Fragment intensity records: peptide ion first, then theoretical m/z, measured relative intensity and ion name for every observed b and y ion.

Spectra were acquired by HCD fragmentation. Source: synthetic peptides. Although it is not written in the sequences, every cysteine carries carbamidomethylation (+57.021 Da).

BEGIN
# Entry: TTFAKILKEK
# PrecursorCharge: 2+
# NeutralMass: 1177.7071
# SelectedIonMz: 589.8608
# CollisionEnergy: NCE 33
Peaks
147.113;1.00 [y1]
203.103;0.27 [b2]
276.155;0.16 [y2]
488.813;0.21 [y8^2]
539.337;0.24 [y9^2]
758.513;0.19 [y6]
829.551;0.19 [y7]
976.619;0.29 [y8]
END

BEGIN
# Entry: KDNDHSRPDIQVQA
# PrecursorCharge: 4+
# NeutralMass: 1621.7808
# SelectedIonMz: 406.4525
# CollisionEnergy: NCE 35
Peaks
218.114;0.02 [y2]
244.129;0.03 [b2]
305.633;0.02 [b5^2]
355.828;0.30 [b9^3]
358.172;0.01 [b3]
393.523;0.12 [b10^3]
436.209;0.09 [b11^3]
473.199;0.10 [b4]
475.726;0.01 [b8^2]
533.239;1.00 [b9^2]
589.781;0.53 [b10^2]
610.258;0.01 [b5]
653.810;0.41 [b11^2]
703.345;0.01 [b12^2]
853.391;0.02 [b7]
1065.471;0.02 [b9]
1178.555;0.02 [b10]
END

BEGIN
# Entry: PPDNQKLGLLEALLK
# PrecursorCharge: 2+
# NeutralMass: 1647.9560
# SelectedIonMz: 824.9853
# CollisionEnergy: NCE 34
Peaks
147.113;0.45 [y1]
195.113;0.05 [b2]
260.197;0.63 [y2]
310.140;0.16 [b3]
373.281;0.28 [y3]
397.214;0.01 [b7^2]
424.183;0.14 [b4]
444.318;0.37 [y4]
482.267;0.05 [b9^2]
538.809;0.12 [b10^2]
552.241;0.27 [b5]
573.361;0.14 [y5]
603.330;0.25 [b11^2]
638.848;1.00 [b12^2]
670.419;0.06 [y12^2]
680.336;0.39 [b6]
695.390;0.71 [b13^2]
727.932;0.09 [y13^2]
751.932;0.17 [b14^2]
776.459;0.67 [y14^2]
793.420;0.23 [b7]
799.529;0.04 [y7]
850.442;0.10 [b8]
856.550;0.31 [y8]
963.526;0.22 [b9]
969.634;0.26 [y9]
1076.610;0.19 [b10]
1097.729;0.17 [y10]
1205.652;0.18 [b11]
1276.690;0.19 [b12]
1339.831;0.05 [y12]
1389.774;0.20 [b13]
1454.858;0.05 [y13]
1502.858;0.05 [b14]
1551.911;0.04 [y14]
END

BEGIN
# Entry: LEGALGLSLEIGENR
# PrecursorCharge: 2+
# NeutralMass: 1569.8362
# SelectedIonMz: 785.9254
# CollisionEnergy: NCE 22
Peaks
175.119;0.11 [y1]
243.134;0.18 [b2]
289.162;0.05 [y2]
300.155;0.12 [b3]
371.193;0.34 [b4]
475.226;0.32 [y4]
484.277;0.29 [b5]
541.298;0.11 [b6]
588.310;0.24 [y5]
600.833;0.14 [y11^2]
654.382;0.22 [b7]
664.862;0.28 [y13^2]
717.353;0.34 [y6]
729.383;0.08 [y14^2]
741.414;0.11 [b8]
830.437;0.44 [y7]
854.498;0.08 [b9]
917.469;0.88 [y8]
983.541;0.14 [b10]
1030.553;0.20 [y9]
1087.574;1.00 [y10]
1096.625;0.11 [b11]
1200.658;0.31 [y11]
1328.717;0.20 [y13]
END

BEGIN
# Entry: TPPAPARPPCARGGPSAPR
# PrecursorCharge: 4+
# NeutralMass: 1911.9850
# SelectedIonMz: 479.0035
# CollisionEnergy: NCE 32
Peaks
175.119;0.01 [y1]
199.108;0.04 [b2]
272.172;0.01 [y2]
296.160;0.01 [b3]
367.198;0.01 [b4]
399.222;0.01 [y8^2]
430.241;0.01 [y4]
434.741;0.01 [y9^2]
483.921;0.01 [y14^3]
516.272;0.17 [y15^3]
527.294;0.01 [y5]
539.951;0.08 [y16^3]
563.283;0.01 [y11^2]
572.302;1.00 [y17^3]
584.315;0.01 [y6]
604.653;0.03 [y18^3]
611.809;0.05 [y12^2]
641.337;0.01 [y7]
773.905;0.01 [y15^2]
END

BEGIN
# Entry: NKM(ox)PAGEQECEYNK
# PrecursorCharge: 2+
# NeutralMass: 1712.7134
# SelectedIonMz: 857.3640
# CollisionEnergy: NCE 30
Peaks
147.113;0.04 [y1]
243.145;0.52 [b2]
261.156;0.10 [y2]
390.181;0.26 [b3]
424.219;0.06 [y3]
553.262;0.03 [y4]
558.270;0.04 [b5]
615.292;0.01 [b6]
645.758;0.01 [b11^2]
662.777;0.06 [y11^2]
713.292;0.08 [y5]
727.290;0.04 [b12^2]
736.295;0.08 [y12^2]
744.334;0.02 [b7]
800.343;0.04 [y13^2]
842.335;0.05 [y6]
872.393;0.02 [b8]
970.393;0.05 [y7]
1001.436;0.01 [b9]
1099.436;0.04 [y8]
1156.458;0.14 [y9]
1227.495;0.07 [y10]
1324.547;1.00 [y11]
1453.572;0.03 [b12]
1471.583;0.11 [y12]
END

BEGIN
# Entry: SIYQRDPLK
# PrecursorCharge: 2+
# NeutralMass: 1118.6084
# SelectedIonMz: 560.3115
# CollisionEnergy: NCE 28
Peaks
147.113;0.27 [y1]
201.123;0.11 [b2]
260.197;0.07 [y2]
357.250;0.80 [y3]
364.187;0.02 [b3]
378.722;0.01 [y6^2]
382.190;0.04 [b6^2]
430.717;0.04 [b7^2]
460.253;0.22 [y7^2]
472.277;0.02 [y4]
487.259;0.01 [b8^2]
492.245;0.01 [b4]
516.795;0.04 [y8^2]
628.378;0.04 [y5]
648.346;0.03 [b5]
756.436;0.08 [y6]
763.373;1.00 [b6]
860.426;0.05 [b7]
919.500;0.30 [y7]
973.510;0.24 [b8]
END

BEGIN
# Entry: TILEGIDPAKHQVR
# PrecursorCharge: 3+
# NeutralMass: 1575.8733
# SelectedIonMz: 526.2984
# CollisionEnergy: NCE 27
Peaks
175.119;0.01 [y1]
215.139;0.22 [b2]
270.156;0.01 [y4^2]
274.187;0.01 [y2]
328.223;0.03 [b3]
334.204;0.01 [y5^2]
402.246;0.01 [y3]
418.248;0.10 [y7^2]
457.266;0.01 [b4]
475.762;0.02 [y8^2]
532.304;0.02 [y9^2]
539.305;0.03 [y4]
560.815;0.22 [y10^2]
625.336;0.26 [y11^2]
627.371;0.01 [b6]
681.878;1.00 [y12^2]
738.420;0.01 [y13^2]
738.437;0.01 [y6]
742.398;0.01 [b7]
835.490;0.06 [y7]
950.517;0.01 [y8]
1120.622;0.01 [y10]
END

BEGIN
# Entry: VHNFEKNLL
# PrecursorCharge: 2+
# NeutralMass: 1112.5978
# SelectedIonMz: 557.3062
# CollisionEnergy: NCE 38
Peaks
132.102;0.04 [y1]
237.135;1.00 [b2]
245.186;0.09 [y2]
351.178;0.25 [b3]
378.195;0.01 [b6^2]
435.217;0.06 [b7^2]
487.324;0.09 [y4]
491.759;0.02 [b8^2]
498.246;0.10 [b4]
507.772;0.06 [y8^2]
627.289;0.19 [b5]
755.383;0.08 [b6]
763.435;0.02 [y6]
869.426;0.04 [b7]
877.478;0.03 [y7]
END

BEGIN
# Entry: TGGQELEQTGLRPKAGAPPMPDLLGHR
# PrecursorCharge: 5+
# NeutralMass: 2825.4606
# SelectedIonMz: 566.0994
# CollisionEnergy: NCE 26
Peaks
156.593;0.01 [y2^2]
159.076;0.24 [b2]
175.119;0.08 [y1]
185.103;0.02 [y3^2]
216.098;0.07 [b3]
241.645;0.10 [y4^2]
298.187;0.12 [y5^2]
312.178;0.06 [y2]
344.156;0.12 [b4]
369.199;0.58 [y3]
378.203;0.10 [y10^3]
404.227;0.79 [y7^2]
473.199;0.15 [b5]
482.283;0.31 [y4]
518.274;0.06 [y9^2]
519.617;0.01 [y15^3]
565.632;0.24 [b17^3]
566.800;1.00 [y10^2]
571.651;0.01 [y16^3]
586.283;0.09 [b6]
595.367;0.12 [y5]
597.983;0.14 [b18^3]
602.319;0.01 [y11^2]
628.353;0.11 [y18^3]
630.334;0.15 [b19^3]
635.823;0.05 [b12^2]
662.035;0.16 [y19^3]
674.014;0.08 [b20^3]
684.349;0.02 [b13^2]
704.721;0.12 [y20^3]
706.365;0.02 [b21^3]
710.394;0.11 [y6]
715.326;0.05 [b7]
744.707;0.09 [b22^3]
747.736;0.07 [y21^3]
748.397;0.04 [b14^2]
782.402;0.02 [b23^3]
785.430;0.02 [y22^3]
807.447;0.42 [y7]
828.444;0.02 [y23^3]
843.384;0.02 [b8]
847.945;0.04 [b17^2]
896.471;0.01 [b18^2]
938.488;0.02 [y8]
944.997;0.03 [b19^2]
1010.518;0.08 [b20^2]
1035.540;0.03 [y9]
1116.557;0.02 [b22^2]
END

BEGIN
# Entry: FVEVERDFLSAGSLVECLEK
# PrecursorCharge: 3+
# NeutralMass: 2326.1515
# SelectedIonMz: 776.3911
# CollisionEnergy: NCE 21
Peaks
147.113;0.08 [y1]
247.144;0.20 [b2]
276.155;0.07 [y2]
376.187;0.09 [b3]
389.194;0.01 [y6^2]
389.239;0.03 [y3]
438.217;0.01 [b7^2]
445.736;0.04 [y7^2]
475.255;0.03 [b4]
489.252;0.05 [y8^2]
511.751;0.07 [b8^2]
517.763;0.06 [y9^2]
549.270;0.12 [y4]
553.282;0.08 [y10^2]
568.293;0.15 [b9^2]
596.798;0.13 [y11^2]
604.298;0.02 [b5]
611.809;0.16 [b10^2]
647.327;0.10 [b11^2]
653.340;0.04 [y12^2]
675.838;0.18 [b12^2]
678.313;0.40 [y5]
719.354;0.21 [b13^2]
726.874;0.01 [y13^2]
760.399;0.03 [b6]
775.896;0.09 [b14^2]
777.381;1.00 [y6]
825.430;0.10 [b15^2]
862.438;0.03 [y15^2]
875.426;0.02 [b7]
889.952;0.04 [b16^2]
890.465;0.25 [y7]
926.959;0.05 [y16^2]
969.967;0.01 [b17^2]
976.493;0.09 [y17^2]
977.497;0.25 [y8]
1022.494;0.12 [b8]
1026.509;0.02 [b18^2]
1034.519;0.45 [y9]
1041.015;0.35 [y18^2]
1090.549;0.02 [y19^2]
1091.030;0.04 [b19^2]
1105.556;0.12 [y10]
1135.578;0.18 [b9]
1192.588;0.18 [y11]
1222.610;0.06 [b10]
1293.647;0.06 [b11]
1305.672;0.02 [y12]
1350.669;0.03 [b12]
1437.701;0.03 [b13]
END

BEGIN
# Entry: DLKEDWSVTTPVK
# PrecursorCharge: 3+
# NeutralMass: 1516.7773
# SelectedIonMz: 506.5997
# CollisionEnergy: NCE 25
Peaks
147.113;0.09 [y1]
229.118;0.09 [b2]
246.181;0.01 [y2]
273.168;0.02 [y5^2]
322.703;0.07 [y6^2]
343.234;0.30 [y3]
357.213;0.05 [b3]
366.219;0.03 [y7^2]
394.185;0.07 [b6^2]
437.701;0.05 [b7^2]
444.282;0.17 [y4]
486.256;0.04 [b4]
537.759;0.03 [b9^2]
545.329;1.00 [y5]
601.283;0.16 [b5]
644.398;0.48 [y6]
645.340;0.13 [y11^2]
731.430;0.31 [y7]
787.362;0.14 [b6]
874.394;0.21 [b7]
973.463;0.03 [b8]
1161.579;0.01 [y10]
END

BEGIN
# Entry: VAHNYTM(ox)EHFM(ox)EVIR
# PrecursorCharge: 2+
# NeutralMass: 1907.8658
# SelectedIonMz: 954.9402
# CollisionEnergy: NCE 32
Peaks
175.119;0.64 [y1]
288.203;0.19 [y2]
308.172;1.00 [b3]
387.271;0.17 [y3]
422.215;0.49 [b4]
516.314;0.11 [y4]
585.278;0.31 [b5]
663.349;0.12 [y5]
686.326;0.13 [b6]
801.358;0.09 [y12^2]
810.418;0.16 [y6]
869.887;0.32 [y13^2]
905.406;0.17 [y14^2]
947.477;0.23 [y7]
1324.602;0.17 [y10]
END